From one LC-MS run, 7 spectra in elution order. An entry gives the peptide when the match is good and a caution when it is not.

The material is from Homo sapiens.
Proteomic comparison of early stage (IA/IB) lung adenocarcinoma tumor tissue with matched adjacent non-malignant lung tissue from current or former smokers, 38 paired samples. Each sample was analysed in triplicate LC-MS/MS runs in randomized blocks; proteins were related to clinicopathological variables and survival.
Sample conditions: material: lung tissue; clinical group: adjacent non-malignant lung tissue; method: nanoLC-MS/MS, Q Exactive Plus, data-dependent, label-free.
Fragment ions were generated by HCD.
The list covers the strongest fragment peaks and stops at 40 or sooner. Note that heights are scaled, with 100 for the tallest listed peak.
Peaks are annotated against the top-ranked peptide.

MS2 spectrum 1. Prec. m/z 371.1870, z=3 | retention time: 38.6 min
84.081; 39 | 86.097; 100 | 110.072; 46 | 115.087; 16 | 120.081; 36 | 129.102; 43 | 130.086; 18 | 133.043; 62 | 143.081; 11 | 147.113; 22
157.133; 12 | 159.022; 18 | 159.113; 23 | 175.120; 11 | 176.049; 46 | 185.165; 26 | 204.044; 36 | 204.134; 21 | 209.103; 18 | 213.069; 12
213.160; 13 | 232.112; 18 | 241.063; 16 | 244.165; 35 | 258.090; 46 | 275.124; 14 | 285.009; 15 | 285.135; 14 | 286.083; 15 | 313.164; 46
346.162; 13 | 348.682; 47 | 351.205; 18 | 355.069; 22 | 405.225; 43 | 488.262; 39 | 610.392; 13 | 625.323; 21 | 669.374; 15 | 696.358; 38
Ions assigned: 147.113 (y1 +K) | 204.134 (y2 +G) | 351.205 (y3 +F) | 488.262 (y4 +H) | 625.323 (y5 +H) | 313.164 (y5++) | 696.358 (y6 +A) | 348.682 (y6++) | 405.225 (y7++ +L) | 204.044 (b1 +(+43.01)-C(+57.02)) | 129.102 (y1-H2O) | 130.086 (y1-NH3) | 176.049 (a1) | 185.165 (VL-CO internal) | 209.103 (AH internal) | 213.160 (VL internal) | 275.124 (HH internal) | 285.135 (HF internal) | 346.162 (AHH internal) | 84.081 (immonium K-NH3) | 86.097 (immonium L/I) | 110.072 (immonium H) | 120.081 (immonium F) | 133.043 (immonium C(cam))
Sequence: (+43.01)-C(+57.02)VLAHHFGK
Match probability: 0.99
Other candidates: none in contention
Calculated mass: 1110.5393 Da
Error: -0.1 ppm
Neutral mass: 1110.539 Da

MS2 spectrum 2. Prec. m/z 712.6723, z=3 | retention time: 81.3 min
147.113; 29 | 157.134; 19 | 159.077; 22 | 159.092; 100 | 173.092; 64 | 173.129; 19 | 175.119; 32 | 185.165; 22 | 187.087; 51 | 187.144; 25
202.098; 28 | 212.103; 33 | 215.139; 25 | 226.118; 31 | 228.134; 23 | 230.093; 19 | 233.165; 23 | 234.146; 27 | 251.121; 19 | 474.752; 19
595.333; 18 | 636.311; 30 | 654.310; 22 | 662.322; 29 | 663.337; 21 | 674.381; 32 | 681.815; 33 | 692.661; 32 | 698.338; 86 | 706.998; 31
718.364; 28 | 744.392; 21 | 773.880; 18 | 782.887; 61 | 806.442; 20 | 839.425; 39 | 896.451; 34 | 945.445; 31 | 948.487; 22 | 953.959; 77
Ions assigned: 147.113 (y1 +K) | 234.146 (y2 +S) | 948.487 (y8) | 474.752 (y8++) | 654.310 (y11++ +ETE) | 718.364 (y12++ +K) | 782.887 (y13++ +E) | 839.425 (y14++ +L) | 896.451 (y15++ +N) | 953.959 (y16++ +D) | 636.311 (y16+++) | 230.093 (b1 +(+43.01)-W) | 773.880 (y13-H2O++) | 945.445 (y16-NH3++) | 202.098 (a1) | 706.998 (precursor-NH3+++) | 228.134 (NL internal) | 159.092 (immonium W)
Sequence: (+43.01)-WDNLEKETEGLRQEMSK
Match probability: 0.99
Other candidates: none in contention
Calculated mass: 2134.9953 Da
Error: -0.1 ppm
Neutral mass: 2134.995 Da

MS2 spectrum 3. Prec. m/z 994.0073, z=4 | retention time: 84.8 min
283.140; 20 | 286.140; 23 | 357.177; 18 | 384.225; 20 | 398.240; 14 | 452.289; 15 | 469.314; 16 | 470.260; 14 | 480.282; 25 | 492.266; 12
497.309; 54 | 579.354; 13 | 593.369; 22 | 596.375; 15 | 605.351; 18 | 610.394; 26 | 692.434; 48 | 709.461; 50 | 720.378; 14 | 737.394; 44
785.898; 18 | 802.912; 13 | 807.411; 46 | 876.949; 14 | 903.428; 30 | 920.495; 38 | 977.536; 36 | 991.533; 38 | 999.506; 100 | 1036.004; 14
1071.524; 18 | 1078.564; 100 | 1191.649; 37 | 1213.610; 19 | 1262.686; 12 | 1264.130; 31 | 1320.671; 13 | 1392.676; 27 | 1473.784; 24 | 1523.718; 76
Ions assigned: 492.266 (y4) | 605.351 (y5 +L) | 720.378 (y6 +D) | 807.411 (y7 +S) | 920.495 (y8 +L) | 991.533 (y9 +A) | 1078.564 (y10 +S) | 1191.649 (y11 +L) | 1473.784 (y14 +PNA) | 737.394 (y14++) | 802.912 (y15++ +M) | 1036.004 (y19++) | 1071.524 (y20++ +A) | 1213.610 (y23++ +NAV) | 1264.130 (y24++ +T) | 1320.671 (y25++ +L) | 999.506 (y29+++) | 1262.686 (b12) | 480.282 (b9-H2O++) | 283.140 (PNA internal) | 286.140 (VAD internal) | 357.177 (VADA internal)
Sequence: (+43.01)-AQVKGHGKKVADALTNAVAHVDDMPNALSALSDLHAHK
Match probability: 0.90
Other candidates: none in contention
Calculated mass: 3972.0388 Da
Error: -9.7 ppm
Neutral mass: 3972.000 Da

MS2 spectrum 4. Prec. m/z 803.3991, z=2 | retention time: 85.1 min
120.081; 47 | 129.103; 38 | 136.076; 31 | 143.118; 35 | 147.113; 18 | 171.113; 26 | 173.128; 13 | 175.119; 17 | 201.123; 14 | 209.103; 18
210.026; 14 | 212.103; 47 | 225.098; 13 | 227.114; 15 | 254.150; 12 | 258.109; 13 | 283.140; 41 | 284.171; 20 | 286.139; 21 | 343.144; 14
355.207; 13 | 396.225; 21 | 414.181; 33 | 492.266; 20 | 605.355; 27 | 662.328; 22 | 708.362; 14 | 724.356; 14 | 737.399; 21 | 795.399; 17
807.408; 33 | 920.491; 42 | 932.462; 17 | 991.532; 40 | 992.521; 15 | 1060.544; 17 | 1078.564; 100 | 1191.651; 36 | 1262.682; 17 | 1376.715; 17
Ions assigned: 147.113 (y1 +K) | 284.171 (y2 +H) | 355.207 (y3 +A) | 492.266 (y4 +H) | 605.355 (y5 +L) | 807.408 (y7 +SD) | 920.491 (y8 +L) | 991.532 (y9 +A) | 1078.564 (y10 +S) | 1191.651 (y11 +L) | 1262.682 (y12 +A) | 1376.715 (y13 +N) | 737.399 (y14++ +P) | 343.144 (b3 +MPN) | 414.181 (b4 +A) | 129.103 (y1-H2O) | 1060.544 (y10-H2O) | 173.128 (LS-CO internal) | 201.123 (LS internal) | 209.103 (HA internal) | 212.103 (PN internal) | 283.140 (PNA internal) | 396.225 (PNAL internal)
Sequence: MPNALSALSDLHAHK isolated at M+1
Match probability: 0.90
Other candidates: none in contention
Calculated mass: 1603.8141 Da
Neutral mass: 1604.784 Da (M+1 peak)

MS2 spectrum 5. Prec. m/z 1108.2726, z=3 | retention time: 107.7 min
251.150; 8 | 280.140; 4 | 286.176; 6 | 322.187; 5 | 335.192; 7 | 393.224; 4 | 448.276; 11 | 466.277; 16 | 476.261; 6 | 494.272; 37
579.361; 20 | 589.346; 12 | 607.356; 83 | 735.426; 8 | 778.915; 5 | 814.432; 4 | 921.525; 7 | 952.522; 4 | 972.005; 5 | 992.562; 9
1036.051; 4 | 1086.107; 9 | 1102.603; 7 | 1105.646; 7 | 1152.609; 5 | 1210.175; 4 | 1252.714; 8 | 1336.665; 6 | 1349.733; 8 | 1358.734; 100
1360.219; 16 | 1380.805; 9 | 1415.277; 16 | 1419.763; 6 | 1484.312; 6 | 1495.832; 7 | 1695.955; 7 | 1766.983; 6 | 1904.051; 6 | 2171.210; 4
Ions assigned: 335.192 (y3 +TSK) | 448.276 (y4 +L) | 735.426 (y7 +STV) | 921.525 (y9 +SV) | 992.562 (y10 +A) | 1105.646 (y11 +L) | 1252.714 (y12 +F) | 1380.805 (y13 +K) | 1495.832 (y14 +D) | 1695.955 (y16 +SL) | 1766.983 (y17 +A) | 1904.051 (y18 +H) | 952.522 (y18++) | 2171.210 (y21 +PAV) | 1086.107 (y21++) | 1210.175 (y23++ +FT) | 1358.734 (y26++ +PAE) | 1415.277 (y27++ +L) | 286.176 (b3 +TLA) | 494.272 (b5 +AH) | 607.356 (b6 +L) | 1152.609 (b11) | 1419.763 (b14 +PAV) | 778.915 (b15++ +H) | 814.432 (b16++ +A) | 972.005 (b19++ +SLD) | 1036.051 (b20++ +K) | 1349.733 (y26-H2O++) | 476.261 (b5-H2O) | 589.346 (b6-H2O) | 466.277 (a5) | 579.361 (a6) | 1102.603 (precursor-NH3+++) | 251.150 (HL internal) | 280.140 (AAH internal) | 322.187 (AHL internal) | 393.224 (LAAH internal)
Sequence: TLAAHLPAEFTPAVHASLDKFLASVSTVLTSK
Match probability: 0.99
Other candidates: none in contention
Calculated mass: 3321.7973 Da
Error: -0.4 ppm
Neutral mass: 3321.796 Da

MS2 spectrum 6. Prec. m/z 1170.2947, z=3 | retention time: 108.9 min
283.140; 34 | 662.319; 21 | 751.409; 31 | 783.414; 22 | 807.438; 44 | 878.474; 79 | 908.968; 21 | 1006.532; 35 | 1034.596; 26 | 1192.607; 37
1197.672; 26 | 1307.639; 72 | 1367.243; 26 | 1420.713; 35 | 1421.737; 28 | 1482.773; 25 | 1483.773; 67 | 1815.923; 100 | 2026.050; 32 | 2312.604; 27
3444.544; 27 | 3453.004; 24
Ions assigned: 807.438 (y6) | 878.474 (y7 +A) | 1006.532 (y8 +Q) | 1192.607 (y9 +W) | 1307.639 (y10 +D) | 1420.713 (y11 +L) | 1815.923 (y15) | 2026.050 (y17 +PL) | 1034.596 (b10) | 1197.672 (b11 +Y) | 1483.773 (b14 +QGT) | 1421.737 (y25-NH3++) | 283.140 (PAN internal)
Sequence: VLPPENILSAYQGTPLPANILDWQALNYEIR
Match probability: 0.90
Other candidates: none in contention
Calculated mass: 3507.8402 Da
Error: +6.3 ppm
Neutral mass: 3507.862 Da

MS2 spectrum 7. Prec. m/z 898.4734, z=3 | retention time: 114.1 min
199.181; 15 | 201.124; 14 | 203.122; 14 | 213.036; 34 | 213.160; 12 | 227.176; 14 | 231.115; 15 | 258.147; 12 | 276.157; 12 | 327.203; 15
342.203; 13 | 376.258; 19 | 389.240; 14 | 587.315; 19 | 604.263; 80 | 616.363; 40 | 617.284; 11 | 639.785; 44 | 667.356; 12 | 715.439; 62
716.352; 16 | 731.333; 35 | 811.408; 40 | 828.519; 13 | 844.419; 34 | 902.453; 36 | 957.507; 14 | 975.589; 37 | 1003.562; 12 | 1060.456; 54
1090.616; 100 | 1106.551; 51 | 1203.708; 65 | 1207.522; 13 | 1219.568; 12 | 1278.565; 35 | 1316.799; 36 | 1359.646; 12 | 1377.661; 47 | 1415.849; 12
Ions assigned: 276.157 (y2 +EK) | 389.240 (y3 +L) | 616.363 (y5 +NL) | 715.439 (y6 +V) | 828.519 (y7 +L) | 975.589 (y8 +F) | 1090.616 (y9 +D) | 1203.708 (y10 +L) | 1316.799 (y11 +I) | 1415.849 (y12 +V) | 1060.456 (b11) | 1207.522 (b12 +F) | 1278.565 (b13 +A) | 201.124 (a2) | 258.147 (a3) | 199.181 (IL-CO internal) | 213.160 (VI internal) | 227.176 (IL internal) | 327.203 (LVN internal) | 342.203 (ILD internal)
Sequence: IDGSNNTGSVN(+0.98)FAVILDFLVNLLEK
Match probability: 0.35
Other candidates: IDGSN(+0.98)NTGSVNFAVILDFLVNLLEK (confidence 0.30); IDGSNN(+0.98)TGSVNFAVILDFLVNLLEK (confidence 0.30)
These differ only in where the modification sits.
Neutral mass: 2692.398 Da